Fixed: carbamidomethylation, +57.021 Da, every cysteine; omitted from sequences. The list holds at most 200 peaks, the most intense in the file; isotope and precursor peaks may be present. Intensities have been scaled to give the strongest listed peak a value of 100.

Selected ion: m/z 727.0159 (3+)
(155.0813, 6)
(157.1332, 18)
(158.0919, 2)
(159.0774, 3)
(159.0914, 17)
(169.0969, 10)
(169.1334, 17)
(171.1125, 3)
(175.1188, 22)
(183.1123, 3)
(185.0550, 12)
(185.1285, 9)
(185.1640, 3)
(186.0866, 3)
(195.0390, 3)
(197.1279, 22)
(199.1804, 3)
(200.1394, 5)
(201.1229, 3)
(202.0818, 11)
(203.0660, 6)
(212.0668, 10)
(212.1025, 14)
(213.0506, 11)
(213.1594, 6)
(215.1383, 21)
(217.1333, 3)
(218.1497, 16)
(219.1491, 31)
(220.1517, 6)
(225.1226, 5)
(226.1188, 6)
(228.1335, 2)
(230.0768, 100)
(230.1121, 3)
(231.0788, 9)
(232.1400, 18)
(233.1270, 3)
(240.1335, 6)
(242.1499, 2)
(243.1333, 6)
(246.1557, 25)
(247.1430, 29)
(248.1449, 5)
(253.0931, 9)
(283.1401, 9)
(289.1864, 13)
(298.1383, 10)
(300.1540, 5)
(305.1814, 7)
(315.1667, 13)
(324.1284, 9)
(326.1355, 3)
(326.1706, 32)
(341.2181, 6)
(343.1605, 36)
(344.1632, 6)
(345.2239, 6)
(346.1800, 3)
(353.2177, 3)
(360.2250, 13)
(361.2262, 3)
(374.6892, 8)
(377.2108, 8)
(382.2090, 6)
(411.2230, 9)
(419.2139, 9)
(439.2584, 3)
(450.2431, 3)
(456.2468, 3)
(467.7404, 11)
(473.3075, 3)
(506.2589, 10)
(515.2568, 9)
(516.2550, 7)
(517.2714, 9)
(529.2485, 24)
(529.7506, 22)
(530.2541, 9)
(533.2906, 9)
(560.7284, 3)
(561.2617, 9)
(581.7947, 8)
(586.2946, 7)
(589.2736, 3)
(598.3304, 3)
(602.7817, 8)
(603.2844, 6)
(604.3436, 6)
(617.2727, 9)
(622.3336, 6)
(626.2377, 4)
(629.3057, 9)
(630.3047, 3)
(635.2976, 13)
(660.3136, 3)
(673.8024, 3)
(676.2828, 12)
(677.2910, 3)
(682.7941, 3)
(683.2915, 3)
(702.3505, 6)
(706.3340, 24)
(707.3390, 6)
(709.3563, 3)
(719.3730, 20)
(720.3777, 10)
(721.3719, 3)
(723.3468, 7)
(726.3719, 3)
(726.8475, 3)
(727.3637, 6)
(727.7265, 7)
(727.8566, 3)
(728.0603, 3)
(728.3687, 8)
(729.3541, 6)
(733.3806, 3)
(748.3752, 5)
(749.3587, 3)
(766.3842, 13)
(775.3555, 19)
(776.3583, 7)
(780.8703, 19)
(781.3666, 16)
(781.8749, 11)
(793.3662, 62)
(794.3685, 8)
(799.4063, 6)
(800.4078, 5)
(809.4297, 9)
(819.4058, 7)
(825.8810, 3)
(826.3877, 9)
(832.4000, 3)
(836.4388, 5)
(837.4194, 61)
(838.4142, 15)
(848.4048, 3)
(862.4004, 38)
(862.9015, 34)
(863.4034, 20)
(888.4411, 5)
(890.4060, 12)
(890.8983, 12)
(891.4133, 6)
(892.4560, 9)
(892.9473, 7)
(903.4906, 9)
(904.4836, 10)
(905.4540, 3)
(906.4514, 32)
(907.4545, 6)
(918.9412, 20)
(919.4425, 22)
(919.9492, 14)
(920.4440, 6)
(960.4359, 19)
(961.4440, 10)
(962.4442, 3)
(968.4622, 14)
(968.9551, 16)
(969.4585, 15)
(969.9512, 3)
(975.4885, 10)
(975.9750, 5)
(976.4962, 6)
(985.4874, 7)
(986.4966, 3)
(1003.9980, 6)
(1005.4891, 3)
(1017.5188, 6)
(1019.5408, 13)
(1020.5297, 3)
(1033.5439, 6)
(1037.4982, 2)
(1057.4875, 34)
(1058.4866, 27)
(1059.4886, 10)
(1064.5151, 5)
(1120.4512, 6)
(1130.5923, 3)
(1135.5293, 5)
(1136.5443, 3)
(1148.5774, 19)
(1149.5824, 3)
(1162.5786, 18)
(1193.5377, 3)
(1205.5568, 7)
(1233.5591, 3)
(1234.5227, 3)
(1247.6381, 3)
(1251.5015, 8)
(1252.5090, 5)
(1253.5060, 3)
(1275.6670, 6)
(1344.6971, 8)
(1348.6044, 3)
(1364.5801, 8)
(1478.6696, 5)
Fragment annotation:
y2 218.1497
y3 289.1864
y4 360.2250
y5 473.3075
y6 604.3436
y11 1135.5293
y15^2+ 780.8703
y16^2+ 862.4004
y17^2+ 918.9412
y18^2+ 975.4885
b2 230.0768
b3 343.1605
b4 456.2468
y2-18 200.1394
y2-17 201.1229
y9-17 960.4359
y12-17^2+ 617.2727
b2-18 212.0668
b2-17 213.0506
b3-17 326.1355
a2 202.0818
a3 315.1667
int NLL 341.2181
b2 isotope 231.0788
b3 isotope 344.1632
y4 isotope 361.2262
y15^2+ isotope 781.3666
y15^2+ 2nd isotope 781.8749
y16^2+ isotope 862.9015
y16^2+ 2nd isotope 863.4034
y17^2+ isotope 919.4425
y17^2+ 2nd isotope 919.9492
y17^2+ 3rd isotope 920.4440
y9-17 isotope 961.4440
y9-17 2nd isotope 962.4442
Matches:
- DNLLYGRPDASEDEMIAAAK (confidence 0.90)
Modifications: none | Formula: C92H147N25O34S | Bonds covered: 10 of 19 | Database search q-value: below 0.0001 | From protein: ABC transporter, transmembrane ATP-binding protein (SPO0027, Q5LWH4) | Organism: Ruegeria pomeroyi | Precursor neutral mass: 2178.026 Da | Residues whose order the peaks leave open: D1-N2, G6-D9, A10-E14, A19-K20

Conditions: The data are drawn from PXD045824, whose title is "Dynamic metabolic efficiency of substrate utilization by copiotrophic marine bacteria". Species listed for the study: Alteromonas macleodii and Ruegeria pomeroyi DSS-3. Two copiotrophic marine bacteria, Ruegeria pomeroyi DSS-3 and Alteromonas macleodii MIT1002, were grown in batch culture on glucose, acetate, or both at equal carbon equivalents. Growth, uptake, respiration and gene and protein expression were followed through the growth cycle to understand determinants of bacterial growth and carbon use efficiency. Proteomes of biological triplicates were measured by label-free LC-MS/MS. Recorded for this sample: strain: DSS-3; material: cells; medium: acetate. The proteins underwent trypsin digestion. Instrument of acquisition: Orbitrap Fusion.